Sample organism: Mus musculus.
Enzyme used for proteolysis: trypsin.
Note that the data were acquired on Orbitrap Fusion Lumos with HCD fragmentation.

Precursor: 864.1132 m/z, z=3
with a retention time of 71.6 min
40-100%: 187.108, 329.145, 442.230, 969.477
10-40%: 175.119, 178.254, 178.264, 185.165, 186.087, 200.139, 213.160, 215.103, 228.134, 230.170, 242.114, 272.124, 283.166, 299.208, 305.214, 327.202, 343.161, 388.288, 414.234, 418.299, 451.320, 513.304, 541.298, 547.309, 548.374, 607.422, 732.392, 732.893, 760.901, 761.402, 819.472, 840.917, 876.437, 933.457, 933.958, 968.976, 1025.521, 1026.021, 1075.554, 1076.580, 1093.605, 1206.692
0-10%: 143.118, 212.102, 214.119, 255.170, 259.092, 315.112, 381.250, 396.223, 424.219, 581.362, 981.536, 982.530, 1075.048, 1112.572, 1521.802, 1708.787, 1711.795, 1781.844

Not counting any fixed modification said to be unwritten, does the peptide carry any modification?
Yes, record carbamidomethylation on C11, carbamidomethylation on C14 and a TMTpro tag on K21.

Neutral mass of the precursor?
2589.318 Da, i.e. (m/z − 1.00728) × 3.

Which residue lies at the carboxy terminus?
It is lysine (K).

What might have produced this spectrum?
DVGGIVLANAC[+57.0215]GPC[+57.0215]IGQWDRK[+304.2071] [99%]

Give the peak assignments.
451.32	y1
607.42	y2
1093.61	y6
547.31	y6²⁺
1206.69	y7
732.39	y9²⁺
760.90	y10²⁺
840.92	y11²⁺
876.44	y12²⁺
933.46	y13²⁺
968.98	y14²⁺
1025.52	y15²⁺
1075.05	y16²⁺
215.10	b2
272.12	b3
329.15	b4
442.23	b5
541.30	b6
1076.58	y6-NH3
424.22	b5-H2O
187.11	a2
414.23	a5
513.30	a6
185.17	int. IV-CO
186.09	int. AN
213.16	int. IV
214.12	int. VGG
228.13	int. GGI
315.11	int. C[+57.0215]GP
327.20	int. VGGI
305.21	cleaved tag
732.89	y9²⁺+i
761.40	y10²⁺+i
933.96	y13²⁺+i
969.48	y14²⁺+i

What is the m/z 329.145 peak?
The m/z 329.145 peak is b4, meaning the first 4 residues (DVGG), charge 1+.

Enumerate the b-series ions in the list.
b2, b3, b4, b5 and b6.

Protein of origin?
Aconitate hydratase, mitochondrial (Aco2, Q99KI0), residues 438 to 458.